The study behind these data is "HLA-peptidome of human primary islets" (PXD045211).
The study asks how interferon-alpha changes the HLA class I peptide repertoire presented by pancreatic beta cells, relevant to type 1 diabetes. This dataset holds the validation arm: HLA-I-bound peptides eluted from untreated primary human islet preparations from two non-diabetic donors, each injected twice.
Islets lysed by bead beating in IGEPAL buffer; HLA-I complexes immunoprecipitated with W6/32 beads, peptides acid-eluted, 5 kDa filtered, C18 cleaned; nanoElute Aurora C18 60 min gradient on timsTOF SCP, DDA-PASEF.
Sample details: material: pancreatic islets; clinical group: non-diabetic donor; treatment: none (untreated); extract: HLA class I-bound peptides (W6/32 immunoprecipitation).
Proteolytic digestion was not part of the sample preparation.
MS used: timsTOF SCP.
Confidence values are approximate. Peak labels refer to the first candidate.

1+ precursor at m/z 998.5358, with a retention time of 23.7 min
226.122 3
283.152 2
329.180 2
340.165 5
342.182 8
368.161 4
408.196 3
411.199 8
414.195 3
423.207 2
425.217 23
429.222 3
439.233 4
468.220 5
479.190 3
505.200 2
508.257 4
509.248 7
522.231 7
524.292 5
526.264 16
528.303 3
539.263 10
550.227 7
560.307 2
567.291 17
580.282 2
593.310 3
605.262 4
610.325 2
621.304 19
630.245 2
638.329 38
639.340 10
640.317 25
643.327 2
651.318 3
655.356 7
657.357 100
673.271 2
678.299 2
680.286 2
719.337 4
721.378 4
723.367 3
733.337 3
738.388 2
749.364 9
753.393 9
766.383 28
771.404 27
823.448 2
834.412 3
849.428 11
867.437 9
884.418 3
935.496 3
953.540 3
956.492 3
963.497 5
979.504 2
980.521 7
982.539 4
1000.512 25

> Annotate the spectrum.
560.307 is y5; 657.357 is y6 +P; 771.404 is y7 +N; 342.182 is b3 +VQN; 439.233 is b4 +P; 567.291 is b5 +Q; 638.329 is b6 +A; 766.383 is b7 +Q; 867.437 is b8 +T; 753.393 is y7-H2O; 621.304 is b6-NH3; 749.364 is b7-NH3; 849.428 is b8-H2O; 610.325 is a6; 738.388 is a7; 980.521 is p-H2O; 226.122 is int. PQ; 340.165 is int. QNP; 411.199 is int. NPQA; 425.217 is int. PQAQ; 468.220 is int. QNPQ; 526.264 is int. PQAQT; 639.340 is b6 isotope

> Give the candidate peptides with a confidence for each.
VQNPQAQTI
Probability: 99%

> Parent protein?
Transcription factor Sp1 (SP1, P08047), residues 474 to 482.

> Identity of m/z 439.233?
m/z 439.233 is labelled b4, which refers to the first 4 residues (VQNP), charge 1+.